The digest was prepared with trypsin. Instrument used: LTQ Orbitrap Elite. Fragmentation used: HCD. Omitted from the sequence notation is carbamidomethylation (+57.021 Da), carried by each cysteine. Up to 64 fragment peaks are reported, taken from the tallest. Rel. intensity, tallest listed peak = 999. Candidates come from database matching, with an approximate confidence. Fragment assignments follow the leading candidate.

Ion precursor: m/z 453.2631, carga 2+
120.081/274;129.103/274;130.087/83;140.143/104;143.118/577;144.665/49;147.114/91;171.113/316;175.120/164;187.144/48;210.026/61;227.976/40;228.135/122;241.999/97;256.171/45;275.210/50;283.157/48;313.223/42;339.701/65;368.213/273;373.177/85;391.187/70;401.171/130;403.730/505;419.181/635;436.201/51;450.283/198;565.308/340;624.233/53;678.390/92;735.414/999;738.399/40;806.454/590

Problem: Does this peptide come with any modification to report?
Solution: No modification to report.

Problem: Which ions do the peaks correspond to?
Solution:
120.081  immonium F
143.118  a2+
171.113  b2+
175.120  y1+
228.135  b3+
283.157  y4++
339.701  y5++
368.213  y6++
403.730  y7++
450.283  y3+
565.308  y4+
678.390  y5+
735.414  y6+
806.454  y7+

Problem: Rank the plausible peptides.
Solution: VAGLDFKR - 99%